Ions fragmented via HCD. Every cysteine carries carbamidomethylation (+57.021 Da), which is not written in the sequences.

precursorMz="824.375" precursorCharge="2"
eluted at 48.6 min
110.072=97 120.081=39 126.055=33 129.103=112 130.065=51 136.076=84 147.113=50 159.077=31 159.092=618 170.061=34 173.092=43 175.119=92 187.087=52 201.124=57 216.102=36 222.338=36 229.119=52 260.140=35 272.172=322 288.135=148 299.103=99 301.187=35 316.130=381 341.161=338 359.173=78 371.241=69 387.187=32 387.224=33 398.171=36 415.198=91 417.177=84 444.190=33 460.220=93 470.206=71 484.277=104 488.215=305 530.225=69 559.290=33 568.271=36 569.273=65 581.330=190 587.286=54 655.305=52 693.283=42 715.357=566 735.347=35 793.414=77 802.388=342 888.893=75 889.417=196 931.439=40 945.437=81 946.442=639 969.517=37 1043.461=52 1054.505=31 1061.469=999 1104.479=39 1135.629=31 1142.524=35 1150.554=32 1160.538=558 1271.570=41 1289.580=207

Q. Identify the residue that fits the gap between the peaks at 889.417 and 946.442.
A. Here the gap is 57.025, a match for glycine (G) with its residue mass of 57.021.

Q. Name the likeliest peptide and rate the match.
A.
1. ATWEVDGSSPSCVPR (0.99)

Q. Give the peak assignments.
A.
1061.47	y(10)
946.44	y(9)
159.09	imm(W)
715.36	y(6)
1160.54	y(11)
316.13	int WE
802.39	y(7)
341.16	b(3)-H2O
272.17	y(2)
488.22	b(4)
1289.58	y(12)
889.42	y(8)
288.14	int TW
460.22	a(4)
175.12	y(1)
415.20	int WEV
417.18	int TWE
359.17	b(3)
470.21	b(4)-H2O
530.23	int WEVD
371.24	y(3)
569.27	b(5)-H2O
201.12	int EV-CO
587.29	b(5)
1043.46	y(10)-H2O
229.12	int EV
173.09	b(2)
1271.57	y(12)-H2O
260.14	int TW-CO
1142.52	y(11)-H2O
444.19	int PSCV
559.29	a(5)

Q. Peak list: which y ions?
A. y1, y2, y3, y6, y7, y8, y9, y10, y11 and y12.

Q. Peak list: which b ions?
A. b2, b3, b4 and b5.

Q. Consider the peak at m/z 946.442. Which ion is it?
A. The m/z 946.442 peak is y(9), meaning the last 9 residues (GSSPSCVPR), charge 1+.